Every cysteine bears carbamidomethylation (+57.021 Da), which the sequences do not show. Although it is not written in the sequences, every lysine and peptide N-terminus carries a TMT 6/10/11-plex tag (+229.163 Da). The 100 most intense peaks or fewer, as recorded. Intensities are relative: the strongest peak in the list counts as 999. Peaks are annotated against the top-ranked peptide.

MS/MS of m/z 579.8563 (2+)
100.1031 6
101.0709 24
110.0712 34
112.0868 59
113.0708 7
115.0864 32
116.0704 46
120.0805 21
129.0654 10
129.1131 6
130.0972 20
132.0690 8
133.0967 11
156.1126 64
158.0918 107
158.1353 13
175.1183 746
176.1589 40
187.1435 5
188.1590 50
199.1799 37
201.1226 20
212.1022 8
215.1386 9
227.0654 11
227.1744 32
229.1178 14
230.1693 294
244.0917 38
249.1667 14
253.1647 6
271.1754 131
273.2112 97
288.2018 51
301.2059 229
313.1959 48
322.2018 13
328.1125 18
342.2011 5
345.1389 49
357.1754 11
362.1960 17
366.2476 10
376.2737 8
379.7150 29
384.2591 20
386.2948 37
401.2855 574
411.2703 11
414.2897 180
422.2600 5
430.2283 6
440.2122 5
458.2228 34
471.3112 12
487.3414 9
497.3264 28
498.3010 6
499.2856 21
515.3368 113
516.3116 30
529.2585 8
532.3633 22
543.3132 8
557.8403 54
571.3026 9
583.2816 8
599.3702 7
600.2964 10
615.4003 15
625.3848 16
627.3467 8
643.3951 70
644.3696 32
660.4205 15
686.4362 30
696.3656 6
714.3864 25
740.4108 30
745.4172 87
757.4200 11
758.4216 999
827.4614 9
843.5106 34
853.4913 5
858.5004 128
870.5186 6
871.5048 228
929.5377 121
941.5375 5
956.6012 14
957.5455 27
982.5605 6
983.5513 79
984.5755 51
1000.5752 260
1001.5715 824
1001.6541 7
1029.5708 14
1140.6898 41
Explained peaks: 175.1183 = y1 +R, 288.2018 = y2 +L, 401.2855 = y3 +I, 516.3116 = y4 +D, 644.3696 = y5 +Q, 745.4172 = y6 +T, 858.5004 = y7 +L, 301.2059 = b1 +A, 414.2897 = b2 +L, 515.3368 = b3 +T, 643.3951 = b4 +Q, 758.4216 = b5 +D, 871.5048 = b6 +I, 158.0918 = y1-NH3, 271.1754 = y2-NH3, 384.2591 = y3-NH3, 498.3010 = y4-H2O, 499.2856 = y4-NH3, 627.3467 = y5-NH3, 497.3264 = b3-H2O, 625.3848 = b4-H2O, 740.4108 = b5-H2O, 853.4913 = b6-H2O, 273.2112 = a1, 386.2948 = a2, 487.3414 = a3, 615.4003 = a4, 843.5106 = a6, 187.1435 = int(LT-CO), 199.1799 = int(IL-CO), 201.1226 = int(DI-CO), 215.1386 = int(LT), 227.1744 = int(IL), 229.1178 = int(DI), 244.0917 = int(QD), 342.2011 = int(DIL), 345.1389 = int(TQD), 357.1754 = int(QDI), 458.2228 = int(LTQD), 101.0709 = Q immonium, 112.0868 = R-NH3 immonium, 129.1131 = R immonium, 230.1693 = tag ion
Candidates:
* ALTQDILR	firm, 99%
Molecular formula: C48[13C]4H92N13[15N]O15
Protein match: Cadherin domain-containing protein (NEMVEDRAFT_v1g207897, A7S788)
Protein positions: 642-649
Taxon: Nematostella vectensis
Observed mass: 1157.698 Da

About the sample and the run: The biological material was derived from Nematostella vectensis. Sample conditions: material: decellularized mesoglea (extracellular matrix). For digestion, trypsin was used. Instrument: Q Exactive.